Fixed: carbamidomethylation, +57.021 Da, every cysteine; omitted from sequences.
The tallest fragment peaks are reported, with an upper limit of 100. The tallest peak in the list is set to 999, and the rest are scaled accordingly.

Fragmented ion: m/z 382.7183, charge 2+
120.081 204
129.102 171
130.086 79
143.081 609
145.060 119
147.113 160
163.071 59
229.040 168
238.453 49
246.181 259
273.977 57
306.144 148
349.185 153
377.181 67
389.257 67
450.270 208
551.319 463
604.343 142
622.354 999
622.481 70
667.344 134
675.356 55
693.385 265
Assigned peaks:
147.11	y_1
246.18	y_2
450.27	y_4
551.32	y_5
622.35	y_6
693.39	y_7
143.08	b_2
129.10	y_1-H2O
130.09	y_1-NH3
604.34	y_6-H2O
306.14	internal TGF
377.18	internal ATGF
120.08	F immonium
Ranked matches:
#1 AAATGFVK (secure)
PTMs: none | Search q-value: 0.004 | Source protein: Alpha-synuclein (SNCA, P37840) | Species: Homo sapiens | Observed mass: 763.422 Da | Peptide ends: one end was not made by the enzyme | Order taken from the database: G5-F6

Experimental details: The sample originates from Homo sapiens. The sample: material: frontal cortex; clinical group: Alzheimer's disease. Enzymatic digestion was performed using Lys-N. Instrument and fragmentation method: Orbitrap Eclipse, HCD.